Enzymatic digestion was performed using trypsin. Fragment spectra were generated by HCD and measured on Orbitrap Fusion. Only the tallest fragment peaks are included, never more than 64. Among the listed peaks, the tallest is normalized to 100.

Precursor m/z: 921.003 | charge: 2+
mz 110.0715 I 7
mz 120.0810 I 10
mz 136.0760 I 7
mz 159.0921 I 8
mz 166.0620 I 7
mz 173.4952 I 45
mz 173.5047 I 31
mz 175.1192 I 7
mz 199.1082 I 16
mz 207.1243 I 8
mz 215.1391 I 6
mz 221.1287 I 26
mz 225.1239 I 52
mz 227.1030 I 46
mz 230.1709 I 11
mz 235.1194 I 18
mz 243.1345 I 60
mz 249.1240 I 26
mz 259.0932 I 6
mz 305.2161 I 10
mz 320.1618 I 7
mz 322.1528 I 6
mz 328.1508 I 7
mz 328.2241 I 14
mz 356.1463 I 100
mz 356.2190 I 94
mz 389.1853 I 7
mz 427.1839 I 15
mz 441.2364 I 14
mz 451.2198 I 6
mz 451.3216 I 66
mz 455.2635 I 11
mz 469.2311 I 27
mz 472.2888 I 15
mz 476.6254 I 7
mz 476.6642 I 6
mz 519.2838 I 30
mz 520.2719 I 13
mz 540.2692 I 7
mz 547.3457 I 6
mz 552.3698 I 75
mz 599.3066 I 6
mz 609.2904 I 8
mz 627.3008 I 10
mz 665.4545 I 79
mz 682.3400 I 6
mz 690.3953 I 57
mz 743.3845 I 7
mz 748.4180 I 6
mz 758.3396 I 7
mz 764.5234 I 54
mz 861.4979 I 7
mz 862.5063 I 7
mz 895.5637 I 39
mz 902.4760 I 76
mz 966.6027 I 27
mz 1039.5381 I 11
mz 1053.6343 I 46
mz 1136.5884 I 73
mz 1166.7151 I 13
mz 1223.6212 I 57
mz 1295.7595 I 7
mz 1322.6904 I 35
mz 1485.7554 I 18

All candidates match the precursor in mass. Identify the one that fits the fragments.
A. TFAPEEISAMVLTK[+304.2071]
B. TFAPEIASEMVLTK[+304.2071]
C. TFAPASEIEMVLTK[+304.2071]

Selected: A, TFAPEEISAMVLTK[+304.2071].

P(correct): 99%
Labelled peaks: 451.3216 = y1 | 552.3698 = y2 | 665.4545 = y3 | 764.5234 = y4 | 895.5637 = y5 | 966.6027 = y6 | 1053.6343 = y7 | 1166.7151 = y8 | 1295.7595 = y9 | 249.1240 = b2 | 320.1618 = b3 | 221.1287 = a2 | 356.1463 = internal PEE | 389.1853 = internal SAMV | 427.1839 = internal APEE | 469.2311 = internal PEEI | 627.3008 = internal PEEISA | 120.0810 = Imm-F | 305.2161 = intact tag